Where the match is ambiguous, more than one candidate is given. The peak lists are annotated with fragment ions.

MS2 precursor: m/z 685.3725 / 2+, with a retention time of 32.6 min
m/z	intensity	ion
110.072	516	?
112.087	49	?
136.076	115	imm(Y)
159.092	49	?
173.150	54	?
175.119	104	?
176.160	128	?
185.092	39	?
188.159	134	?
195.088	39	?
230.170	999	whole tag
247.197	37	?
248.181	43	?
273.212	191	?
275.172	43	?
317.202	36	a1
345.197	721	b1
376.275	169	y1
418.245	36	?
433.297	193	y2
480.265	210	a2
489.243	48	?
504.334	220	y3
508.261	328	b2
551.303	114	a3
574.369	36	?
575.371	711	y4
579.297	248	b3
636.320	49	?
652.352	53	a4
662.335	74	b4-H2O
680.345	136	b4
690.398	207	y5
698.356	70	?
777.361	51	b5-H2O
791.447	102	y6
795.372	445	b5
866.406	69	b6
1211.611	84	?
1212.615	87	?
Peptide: [TMT6plex]-DYATDAAGK[TMT6plex] - 99%
Modified residues: a TMT 6/10/11-plex tag on the N-terminus and a TMT 6/10/11-plex tag on K9
Molecular formula: C54[13C]8H98N12[15N]2O20
Precursor error: +1.0 ppm
Explained intensity: 74%
Bond coverage: 8 of 8
Precursor neutral mass: 1368.730 Da
Residues whose order the peaks leave open: none

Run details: The biological source of the sample is Lathyrus oleraceus subsp. oleraceus. The sample: material: seed protein isolate. The enzyme used for digestion was trypsin. How were the spectra acquired? On Q Exactive, using HCD.